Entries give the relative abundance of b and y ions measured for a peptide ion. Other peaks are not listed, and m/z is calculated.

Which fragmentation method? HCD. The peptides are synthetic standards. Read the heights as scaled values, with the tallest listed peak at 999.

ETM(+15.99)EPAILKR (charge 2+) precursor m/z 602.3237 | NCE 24
175.119[120] <y1>
231.098[60] <b2>
303.214[70] <y2>
349.240[80] <y6 2+>
378.133[90] <b3>
416.298[180] <y3>
487.279[370] <y8 2+>
507.176[110] <b4>
529.382[60] <y4>
537.802[270] <y9 2+>
600.419[60] <y5>
697.472[999] <y6>
788.349[40] <b7>
826.515[250] <y7>
901.434[40] <b8>
973.550[110] <y8>

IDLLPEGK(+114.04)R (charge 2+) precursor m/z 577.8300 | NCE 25
229.118[80] <b2>
342.202[470] <b3>
350.690[120] <y5 2+>
407.233[40] <y6 2+>
455.286[100] <b4>
463.775[20] <y7 2+>
474.278[20] <y3>
521.288[10] <y8 2+>
603.321[20] <y4>
700.374[999] <y5>
813.458[80] <y6>
926.542[40] <y7>
1041.569[30] <y8>

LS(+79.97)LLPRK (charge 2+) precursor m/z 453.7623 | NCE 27
147.113[40] <y1>
257.179[40] <y4 2+>
281.090[80] <b2>
303.214[20] <y2>
313.721[50] <y5 2+>
394.174[50] <b3>
397.220[80] <y6 2+>
400.267[999] <y3>
513.351[430] <y4>
626.435[270] <y5>
793.433[60] <y6>